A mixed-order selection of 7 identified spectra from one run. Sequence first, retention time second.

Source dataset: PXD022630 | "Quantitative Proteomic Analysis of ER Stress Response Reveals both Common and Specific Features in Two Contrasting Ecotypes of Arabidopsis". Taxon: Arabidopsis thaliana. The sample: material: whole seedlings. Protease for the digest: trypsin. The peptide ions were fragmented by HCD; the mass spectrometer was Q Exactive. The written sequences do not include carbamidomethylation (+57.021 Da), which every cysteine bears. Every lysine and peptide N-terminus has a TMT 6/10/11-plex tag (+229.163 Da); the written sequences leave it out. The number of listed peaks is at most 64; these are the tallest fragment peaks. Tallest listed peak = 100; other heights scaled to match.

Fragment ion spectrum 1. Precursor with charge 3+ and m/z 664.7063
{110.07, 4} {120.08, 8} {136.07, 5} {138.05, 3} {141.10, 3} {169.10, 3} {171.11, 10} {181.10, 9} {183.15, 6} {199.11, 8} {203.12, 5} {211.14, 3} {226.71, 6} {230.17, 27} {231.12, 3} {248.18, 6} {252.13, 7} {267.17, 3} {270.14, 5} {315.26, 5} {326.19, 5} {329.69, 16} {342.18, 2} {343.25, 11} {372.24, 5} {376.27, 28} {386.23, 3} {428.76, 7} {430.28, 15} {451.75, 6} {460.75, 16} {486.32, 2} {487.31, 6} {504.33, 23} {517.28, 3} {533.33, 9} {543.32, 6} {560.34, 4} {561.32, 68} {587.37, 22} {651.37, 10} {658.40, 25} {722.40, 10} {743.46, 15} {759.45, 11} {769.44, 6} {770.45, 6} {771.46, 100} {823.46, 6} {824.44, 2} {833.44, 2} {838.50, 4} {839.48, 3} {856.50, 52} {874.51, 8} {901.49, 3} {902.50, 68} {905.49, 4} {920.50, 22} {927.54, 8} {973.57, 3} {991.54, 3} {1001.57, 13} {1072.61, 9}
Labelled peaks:
y1 376.27
y2 504.33
y3 651.37
y3^2 326.19
y4 722.40
y5 823.46
y6 920.50
y6^2 460.75
y7 991.54
b1 343.25
b2 430.28
b3 561.32
b5 771.46
b6 902.50
b7 1001.57
b8 1072.61
y2-H2O 486.32
y2-NH3 487.31
y3-CH4SO 587.37
y4-CH4SO 658.40
y5-CH4SO 759.45
y6-CH4SO 856.50
y6-CH4SO^2 428.76
y6-H2O^2 451.75
y7-CH4SO 927.54
b3-H2O 543.32
a1 315.26
a3 533.33
a5 743.46
a6 874.51
a7 973.57
int(AP-CO) 141.10
int(AP) 169.10
int(VA) 171.11
int(PT-H2O) 181.10
int(PI-CO) 183.15
int(PT) 199.11
int(MV-CO) 203.12
int(PI) 211.14
int(MV) 231.12
int(APT-H2O) 252.13
int(APT) 270.14
int(MPI) 342.18
cleaved tag 230.17
ID: ISMPIMVAPTAM[Oxidation]QK (confidence 99%)
tR = 37.7 min

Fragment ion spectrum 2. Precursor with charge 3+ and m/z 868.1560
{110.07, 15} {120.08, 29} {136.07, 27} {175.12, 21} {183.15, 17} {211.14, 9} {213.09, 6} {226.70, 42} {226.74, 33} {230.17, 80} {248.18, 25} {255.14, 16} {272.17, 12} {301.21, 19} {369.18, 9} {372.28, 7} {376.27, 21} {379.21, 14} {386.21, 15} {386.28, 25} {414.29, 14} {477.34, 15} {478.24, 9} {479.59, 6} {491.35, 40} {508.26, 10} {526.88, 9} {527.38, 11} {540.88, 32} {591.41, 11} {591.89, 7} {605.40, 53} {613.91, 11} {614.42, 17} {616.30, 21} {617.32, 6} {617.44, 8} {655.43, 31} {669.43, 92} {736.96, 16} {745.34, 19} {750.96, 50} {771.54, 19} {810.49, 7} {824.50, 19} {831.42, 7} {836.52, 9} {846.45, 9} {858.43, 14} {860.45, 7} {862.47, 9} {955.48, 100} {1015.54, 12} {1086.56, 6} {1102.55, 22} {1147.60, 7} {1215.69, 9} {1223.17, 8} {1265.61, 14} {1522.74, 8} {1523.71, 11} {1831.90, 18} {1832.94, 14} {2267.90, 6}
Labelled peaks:
y1 175.12
y2 272.17
y3 386.21
y5 616.30
y6 745.34
y7 858.43
y8 955.48
y8^2 478.24
y9 1102.55
y10 1265.61
y12 1522.74
y15 1831.90
b1 301.21
b2 414.29
b3 771.54
b3^2 386.28
b5^2 491.35
b6^2 540.88
b7^2 605.40
b8^2 669.43
b9^2 750.96
b10^2 824.50
y2-NH3 255.14
y3-NH3 369.18
y16-NH3^2 1086.56
precursor-NH3^3 862.47
int(PL-CO) 183.15
int(PL) 211.14
imm. F 120.08
imm. Y 136.07
cleaved tag 230.17
ID: AIKPLVEQYFPIETENPR (confidence 99%)
tR = 38.7 min

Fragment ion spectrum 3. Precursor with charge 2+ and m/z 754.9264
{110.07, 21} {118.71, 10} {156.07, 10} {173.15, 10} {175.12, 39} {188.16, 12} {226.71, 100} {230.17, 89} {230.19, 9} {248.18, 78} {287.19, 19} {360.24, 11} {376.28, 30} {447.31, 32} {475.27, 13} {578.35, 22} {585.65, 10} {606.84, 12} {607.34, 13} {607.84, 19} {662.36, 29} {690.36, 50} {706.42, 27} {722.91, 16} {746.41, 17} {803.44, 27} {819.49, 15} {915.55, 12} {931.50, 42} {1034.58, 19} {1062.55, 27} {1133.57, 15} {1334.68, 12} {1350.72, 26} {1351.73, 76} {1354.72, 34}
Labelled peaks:
y1 376.28
y2 447.31
y3 578.35
y4 706.42
y5 819.49
y7 1034.58
b1 287.19
b3 475.27
b5 690.36
b6 803.44
b7 931.50
b8 1062.55
b9 1133.57
a2 360.24
a5 662.36
precursor-NH3^2 746.41
cleaved tag 230.17
ID: GTSSQLQMAK (confidence 99%)
tR = 13.4 min

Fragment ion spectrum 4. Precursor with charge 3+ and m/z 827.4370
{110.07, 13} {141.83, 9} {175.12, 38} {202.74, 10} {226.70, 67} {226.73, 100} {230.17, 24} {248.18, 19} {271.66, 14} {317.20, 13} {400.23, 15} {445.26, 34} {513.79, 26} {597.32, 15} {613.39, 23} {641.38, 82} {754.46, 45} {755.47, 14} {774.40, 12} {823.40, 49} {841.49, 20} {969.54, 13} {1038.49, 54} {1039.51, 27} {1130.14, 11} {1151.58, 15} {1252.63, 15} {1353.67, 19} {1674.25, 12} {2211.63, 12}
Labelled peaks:
y1 175.12
y5 597.32
y7 823.40
y9 1038.49
y10 1151.58
y11 1252.63
y12 1353.67
b1 317.20
b3 445.26
b5 641.38
b6 754.46
b7 841.49
b8 969.54
a5 613.39
imm. H 110.07
cleaved tag 230.17
b6 isotope 755.47
y9 isotope 1039.51
ID: SAGPVLSQGTTTISQPEHAVDR (confidence 99%)
tR = 16.6 min

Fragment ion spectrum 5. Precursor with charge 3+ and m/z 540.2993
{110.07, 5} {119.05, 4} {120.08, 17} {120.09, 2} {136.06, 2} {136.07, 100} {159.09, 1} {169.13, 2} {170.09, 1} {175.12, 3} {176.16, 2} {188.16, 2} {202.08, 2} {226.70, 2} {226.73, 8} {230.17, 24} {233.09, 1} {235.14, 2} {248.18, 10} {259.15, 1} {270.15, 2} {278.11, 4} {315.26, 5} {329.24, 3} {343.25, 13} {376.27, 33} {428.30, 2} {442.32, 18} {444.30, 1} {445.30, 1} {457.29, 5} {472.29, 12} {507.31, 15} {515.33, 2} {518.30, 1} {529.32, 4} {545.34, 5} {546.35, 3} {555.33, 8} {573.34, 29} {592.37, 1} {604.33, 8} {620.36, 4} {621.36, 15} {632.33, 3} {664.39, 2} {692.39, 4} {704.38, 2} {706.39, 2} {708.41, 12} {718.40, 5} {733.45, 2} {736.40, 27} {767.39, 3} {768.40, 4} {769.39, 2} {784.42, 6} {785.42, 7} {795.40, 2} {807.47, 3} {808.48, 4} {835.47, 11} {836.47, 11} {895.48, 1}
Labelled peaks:
y1 376.27
y2 507.31
y3 621.36
y4 784.42
b1 343.25
b2 472.29
b3 573.34
b4 736.40
b5 835.47
y3-NH3 604.33
y4-NH3 767.39
b3-H2O 555.33
b4-H2O 718.40
a1 315.26
a2 444.30
a3 545.34
a4 708.41
a5 807.47
int(YN) 278.11
imm. Y 136.07
cleaved tag 230.17
a3 isotope 546.35
b5 isotope 836.47
ID: LETYVYNMK (confidence 99%)
tR = 31.2 min

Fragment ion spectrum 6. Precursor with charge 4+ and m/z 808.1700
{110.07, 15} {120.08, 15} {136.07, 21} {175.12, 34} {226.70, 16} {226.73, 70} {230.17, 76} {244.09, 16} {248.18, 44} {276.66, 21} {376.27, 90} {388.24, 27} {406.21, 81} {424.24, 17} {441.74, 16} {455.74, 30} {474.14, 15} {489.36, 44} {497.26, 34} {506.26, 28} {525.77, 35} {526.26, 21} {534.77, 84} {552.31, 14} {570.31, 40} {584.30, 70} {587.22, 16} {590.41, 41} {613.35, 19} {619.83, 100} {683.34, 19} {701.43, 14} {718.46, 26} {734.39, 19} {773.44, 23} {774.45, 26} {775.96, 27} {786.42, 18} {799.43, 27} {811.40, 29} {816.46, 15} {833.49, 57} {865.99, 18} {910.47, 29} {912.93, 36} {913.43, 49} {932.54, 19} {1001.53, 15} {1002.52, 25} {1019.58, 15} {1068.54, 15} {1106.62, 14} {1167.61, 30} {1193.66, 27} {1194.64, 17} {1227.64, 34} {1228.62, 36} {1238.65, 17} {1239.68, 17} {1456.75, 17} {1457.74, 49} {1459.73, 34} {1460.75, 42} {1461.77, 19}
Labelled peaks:
y1 376.27
y2 489.36
y3 590.41
y4 718.46
y5 833.49
y7 1019.58
y8 1106.62
y9 1193.66
b2 424.24
b3 552.31
b3^2 276.66
b4 683.34
b5 811.40
b5^2 406.21
b6 910.47
b6^2 455.74
b7^2 506.26
b8 1068.54
b8^2 534.77
b9 1167.61
b9^2 584.30
b10 1238.65
b10^2 619.83
b15^2 912.93
y4-NH3 701.43
y5-NH3 816.46
b7-H2O^2 497.26
b8-H2O^2 525.77
b8-NH3^2 526.26
int(NE) 244.09
int(DNED) 474.14
imm. H 110.07
cleaved tag 230.17
b15^2 isotope 913.43
y9 isotope 1194.64
b10 isotope 1239.68
ID: GHQMQVTGVAIDNEDIVSSSVDQTLK (confidence 99%)
tR = 31.9 min

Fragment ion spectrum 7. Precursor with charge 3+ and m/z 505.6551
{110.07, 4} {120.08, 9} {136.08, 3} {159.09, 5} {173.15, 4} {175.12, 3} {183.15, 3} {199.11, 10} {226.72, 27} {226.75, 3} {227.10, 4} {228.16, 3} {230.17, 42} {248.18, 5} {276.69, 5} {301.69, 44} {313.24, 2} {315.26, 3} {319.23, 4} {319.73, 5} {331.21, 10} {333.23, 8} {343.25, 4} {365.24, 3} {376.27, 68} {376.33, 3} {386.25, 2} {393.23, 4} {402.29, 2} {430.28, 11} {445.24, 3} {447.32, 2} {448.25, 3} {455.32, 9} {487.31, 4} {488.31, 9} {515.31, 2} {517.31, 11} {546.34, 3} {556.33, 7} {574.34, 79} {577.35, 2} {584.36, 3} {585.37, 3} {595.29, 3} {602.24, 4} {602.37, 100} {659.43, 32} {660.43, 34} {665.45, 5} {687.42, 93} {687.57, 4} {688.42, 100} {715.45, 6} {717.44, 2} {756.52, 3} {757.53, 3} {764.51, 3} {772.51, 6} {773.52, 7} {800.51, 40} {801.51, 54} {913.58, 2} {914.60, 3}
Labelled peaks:
y1 376.27
y3 602.37
y3^2 301.69
y4 715.45
b1 331.21
b2 430.28
b3 517.31
b4 574.34
b5 687.42
b6 800.51
b7 913.58
y2-H2O 487.31
y3-H2O 584.36
b4-H2O 556.33
a2 402.29
a4 546.34
a5 659.43
a6 772.51
int(PE-CO) 199.11
int(PE) 227.10
cleaved tag 230.17
b7 isotope 914.60
ID: TVSGILLPEK (confidence 99%)
tR = 32.5 min